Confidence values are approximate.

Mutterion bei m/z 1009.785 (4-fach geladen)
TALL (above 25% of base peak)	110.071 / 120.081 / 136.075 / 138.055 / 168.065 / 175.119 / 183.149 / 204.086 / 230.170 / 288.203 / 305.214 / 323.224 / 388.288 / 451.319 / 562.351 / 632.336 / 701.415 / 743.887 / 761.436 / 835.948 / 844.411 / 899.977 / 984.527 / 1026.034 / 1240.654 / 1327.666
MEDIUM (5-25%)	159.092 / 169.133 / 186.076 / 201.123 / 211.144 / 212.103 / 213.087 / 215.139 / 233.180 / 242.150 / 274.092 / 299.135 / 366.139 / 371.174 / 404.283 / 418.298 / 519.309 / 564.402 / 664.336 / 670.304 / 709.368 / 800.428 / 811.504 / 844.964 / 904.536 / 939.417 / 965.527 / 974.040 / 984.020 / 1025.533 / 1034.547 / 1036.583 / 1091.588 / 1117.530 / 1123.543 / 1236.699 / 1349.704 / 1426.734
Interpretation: (tmtpro)-STTDN(deam)DIALLHLAQPATLSQTIVPIC(cam)LPDSGLAER (85%)
Calculated monoisotopic mass: 4035.1159 Da; Protein: Vitamin K-dependent protein C (PROC, P04070); Protein positions: 294-328; Organism: Homo sapiens; Neutral mass: 4035.111 Da; Residues whose order the peaks leave open: S1-D4, N5-D6, I7-A8, P15-A16, L18-I22, P24-I25, C26-L27, P28-D29, S30-E34
Interpreted peaks:
* 110.071 = imm(H)
* 175.119 = y1
* 242.150 = internal-GLA
* 305.214 = tag ion
* 371.174 = internal-PIC(cam)
* 632.336 = y6
* 664.336 = y12^2
* 709.368 = b4
* 743.887 = b11^2
* 800.428 = b12^2
* 835.948 = b13^2
* 844.411 = y8
* 899.977 = b14^2
* 939.417 = b6
* 984.020 = b16^2
* 984.527 = b16^2 M+1
* 1025.533 = b17-18^2
* 1026.034 = b17-17^2
* 1034.547 = b17^2
* 1117.530 = y10
* 1123.543 = b8
* 1240.654 = b21-17^2
* 1327.666 = y12
* 1349.704 = b10
* 1426.734 = y13

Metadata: In terms of species, the sample is from Homo sapiens. enzyme=trypsin. The mass spectrometer used was Orbitrap Exploris 480, with HCD as the fragmentation method.